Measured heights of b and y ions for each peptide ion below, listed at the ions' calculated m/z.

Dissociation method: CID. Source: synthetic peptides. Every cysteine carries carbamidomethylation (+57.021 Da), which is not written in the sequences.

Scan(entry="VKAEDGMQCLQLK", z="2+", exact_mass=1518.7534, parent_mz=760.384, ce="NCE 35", peaks={
    228.1707: (0.04, "b2"),
    260.1969: (0.04, "y2"),
    299.2078: (0.03, "b3"),
    388.2554: (0.04, "y3"),
    428.2504: (0.04, "b4"),
    489.2490: (0.02, "y8++"),
    501.3395: (0.06, "y4"),
    543.2773: (0.46, "b5"),
    600.2988: (0.02, "b6"),
    611.2838: (0.02, "y10++"),
    630.7892: (0.04, "b11++"),
    646.8023: (0.02, "y11++"),
    661.3702: (0.15, "y5"),
    687.3312: (0.04, "b12++"),
    710.8498: (0.31, "y12++"),
    731.3392: (0.12, "b7"),
    789.4287: (0.13, "y6"),
    859.3978: (0.07, "b8"),
    920.4692: (0.07, "y7"),
    977.4907: (1.00, "y8"),
    1019.4285: (0.04, "b9"),
    1092.5176: (0.29, "y9"),
    1132.5126: (0.11, "b10"),
    1221.5602: (0.20, "y10"),
    1260.5712: (0.12, "b11"),
    1292.5973: (0.65, "y11"),
    1373.6552: (0.10, "b12")
})

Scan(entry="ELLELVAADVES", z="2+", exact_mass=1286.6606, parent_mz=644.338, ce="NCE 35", peaks={
    235.0925: (0.07, "y2"),
    243.1339: (0.07, "b2"),
    449.1878: (0.17, "y4"),
    485.2606: (0.07, "b4"),
    520.2249: (0.14, "y5"),
    591.2620: (1.00, "y6"),
    598.3447: (0.17, "b5"),
    690.3304: (0.17, "y7"),
    697.4131: (0.97, "b6"),
    768.4502: (0.17, "b7"),
    803.4146: (0.07, "y8"),
    839.4873: (0.38, "b8"),
    954.5142: (0.10, "b9"),
    1053.5826: (0.14, "b10"),
    1182.6252: (0.07, "b11")
})

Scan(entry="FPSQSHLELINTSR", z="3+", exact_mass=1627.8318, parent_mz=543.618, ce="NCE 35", peaks={
    175.1190: (0.02, "y1"),
    245.1284: (0.13, "b2"),
    262.1510: (0.02, "y2"),
    295.6665: (0.01, "y5++"),
    332.1605: (0.01, "b3"),
    342.6586: (0.04, "b6++"),
    352.2085: (0.02, "y6++"),
    363.1987: (0.08, "y3"),
    399.2007: (0.08, "b7++"),
    460.2191: (0.03, "b4"),
    463.7220: (0.36, "b8++"),
    473.2718: (0.04, "y8++"),
    477.2416: (0.41, "y4"),
    520.2640: (0.33, "b9++"),
    576.8060: (0.07, "b10++"),
    585.3173: (0.04, "y10++"),
    590.3256: (0.33, "y5"),
    633.8275: (0.02, "b11++"),
    649.3466: (0.02, "y11++"),
    684.3100: (0.42, "b6"),
    692.8626: (1.00, "y12++"),
    703.4097: (0.27, "y6"),
    727.8674: (0.01, "b13++"),
    741.3890: (0.68, "y13++"),
    797.3940: (0.02, "b7"),
    832.4523: (0.18, "y7"),
    926.4366: (0.03, "b8"),
    945.5364: (0.04, "y8"),
    1039.5208: (0.04, "b9")
})

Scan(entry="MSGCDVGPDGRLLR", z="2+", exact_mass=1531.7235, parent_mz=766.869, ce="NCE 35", peaks={
    276.1013: (0.05, "b3"),
    288.2030: (0.04, "y2"),
    401.2871: (0.07, "y3"),
    413.7483: (0.02, "y7++"),
    436.1319: (0.02, "b4"),
    442.2591: (0.07, "y8++"),
    491.7932: (0.73, "y9++"),
    549.3067: (0.08, "y10++"),
    551.1589: (0.11, "b5"),
    557.3882: (0.07, "y4"),
    566.7291: (0.04, "b11++"),
    614.4097: (1.00, "y5"),
    623.2712: (0.04, "b12++"),
    629.3221: (0.10, "y11++"),
    650.2272: (0.16, "b6"),
    657.8328: (0.24, "y12++"),
    679.8132: (0.09, "b13++"),
    701.3488: (0.07, "y13++"),
    707.2487: (0.09, "b7"),
    729.4366: (0.07, "y6"),
    804.3015: (0.04, "b8"),
    883.5108: (0.08, "y8"),
    919.3284: (0.30, "b9"),
    976.3499: (0.02, "b10"),
    982.5792: (0.14, "y9"),
    1097.6062: (0.02, "y10"),
    1132.4510: (0.05, "b11"),
    1245.5350: (0.02, "b12"),
    1257.6368: (0.03, "y11"),
    1358.6191: (0.08, "b13")
})

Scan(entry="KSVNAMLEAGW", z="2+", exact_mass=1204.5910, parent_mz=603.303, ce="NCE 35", peaks={
    205.0972: (0.36, "y1"),
    216.1343: (0.04, "b2"),
    262.1186: (0.45, "y2"),
    315.2027: (0.05, "b3"),
    316.1653: (0.03, "b6++"),
    333.1557: (0.25, "y3"),
    372.7073: (0.01, "b7++"),
    429.2456: (0.06, "b4"),
    437.2286: (0.03, "b8++"),
    462.1983: (0.28, "y4"),
    472.7471: (0.04, "b9++"),
    500.2827: (0.26, "b5"),
    501.2579: (0.16, "b10++"),
    575.2824: (0.44, "y5"),
    631.3232: (0.39, "b6"),
    706.3229: (0.25, "y6"),
    744.4073: (0.55, "b7"),
    777.3600: (0.09, "y7"),
    873.4499: (0.71, "b8"),
    891.4029: (0.08, "y8"),
    944.4870: (0.87, "b9"),
    990.4713: (0.01, "y9"),
    1001.5084: (1.00, "b10")
})

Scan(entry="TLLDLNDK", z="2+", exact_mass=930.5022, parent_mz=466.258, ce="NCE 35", peaks={
    215.1390: (0.35, "b2"),
    328.2231: (0.06, "b3"),
    359.1925: (0.03, "y6++"),
    376.1827: (0.03, "y3"),
    415.7346: (0.01, "y7++"),
    443.2500: (0.04, "b4"),
    489.2667: (0.05, "y4"),
    556.3341: (0.01, "b5"),
    604.2937: (0.24, "y5"),
    717.3777: (1.00, "y6"),
    785.4039: (0.01, "b7"),
    830.4618: (0.01, "y7")
})

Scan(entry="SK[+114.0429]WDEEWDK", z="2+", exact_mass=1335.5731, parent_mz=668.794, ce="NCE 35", peaks={
    262.1397: (0.05, "y2"),
    330.1772: (0.17, "b2"),
    448.2191: (0.11, "y3"),
    516.2565: (0.15, "b3"),
    577.2617: (0.11, "y4"),
    625.2778: (0.06, "y8++"),
    631.2834: (0.10, "b4"),
    706.3043: (0.14, "y5"),
    760.3260: (0.05, "b5"),
    821.3312: (0.27, "y6"),
    889.3687: (0.07, "b6"),
    1007.4105: (1.00, "y7"),
    1075.4480: (0.06, "b7"),
    1190.4749: (0.07, "b8")
})

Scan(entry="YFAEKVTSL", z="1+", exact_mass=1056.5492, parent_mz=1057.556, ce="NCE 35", peaks={
    311.1390: (0.03, "b2"),
    382.1761: (0.05, "b3"),
    511.2187: (0.19, "b4"),
    547.3450: (0.08, "y5"),
    639.3137: (0.20, "b5"),
    676.3876: (0.06, "y6"),
    738.3821: (1.00, "b6"),
    747.4247: (0.07, "y7"),
    839.4298: (0.54, "b7"),
    926.4618: (0.57, "b8")
})

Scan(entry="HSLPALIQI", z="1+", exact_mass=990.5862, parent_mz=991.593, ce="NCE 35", peaks={
    338.1823: (0.03, "b3"),
    373.2445: (0.03, "y3"),
    486.3286: (0.02, "y4"),
    506.2722: (0.12, "b5"),
    619.3562: (0.34, "b6"),
    654.4185: (1.00, "y6"),
    732.4403: (0.92, "b7"),
    767.5026: (0.36, "y7"),
    854.5346: (0.03, "y8"),
    860.4988: (0.65, "b8")
})